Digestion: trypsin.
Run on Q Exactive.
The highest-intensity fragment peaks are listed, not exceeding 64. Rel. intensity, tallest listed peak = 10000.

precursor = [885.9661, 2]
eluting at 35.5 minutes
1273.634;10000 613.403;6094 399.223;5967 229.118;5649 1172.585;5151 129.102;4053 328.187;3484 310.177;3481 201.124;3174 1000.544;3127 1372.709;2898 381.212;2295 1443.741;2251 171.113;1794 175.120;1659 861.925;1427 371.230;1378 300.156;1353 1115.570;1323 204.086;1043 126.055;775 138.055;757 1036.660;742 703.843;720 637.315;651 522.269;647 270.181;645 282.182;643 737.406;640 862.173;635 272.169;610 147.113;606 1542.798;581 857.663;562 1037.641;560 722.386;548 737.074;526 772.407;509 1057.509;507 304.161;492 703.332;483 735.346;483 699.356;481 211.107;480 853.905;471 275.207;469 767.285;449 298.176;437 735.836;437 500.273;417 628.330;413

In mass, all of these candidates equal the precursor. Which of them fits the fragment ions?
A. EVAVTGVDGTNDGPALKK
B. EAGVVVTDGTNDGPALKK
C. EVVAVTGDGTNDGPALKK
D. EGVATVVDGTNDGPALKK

EVVAVTGDGTNDGPALKK, option C. Count the b and y ions that match: 11 for A, 5 for B, 15 for C and 5 for D.

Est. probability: 99%
Matched peaks:
y1: 147.113
y2: 275.207
y6: 613.403
y10: 1000.544
y11: 1115.570
y12: 1172.585
y13: 1273.634
y13++: 637.315
y14: 1372.709
y15: 1443.741
y15++: 722.386
y16: 1542.798
b2: 229.118
b3: 328.187
b4: 399.223
y1-H2O: 129.102
b2-H2O: 211.107
b3-H2O: 310.177
b4-H2O: 381.212
a2: 201.124
a4: 371.230
int(VA): 171.113
int(VVA): 270.181
int(PAL): 282.182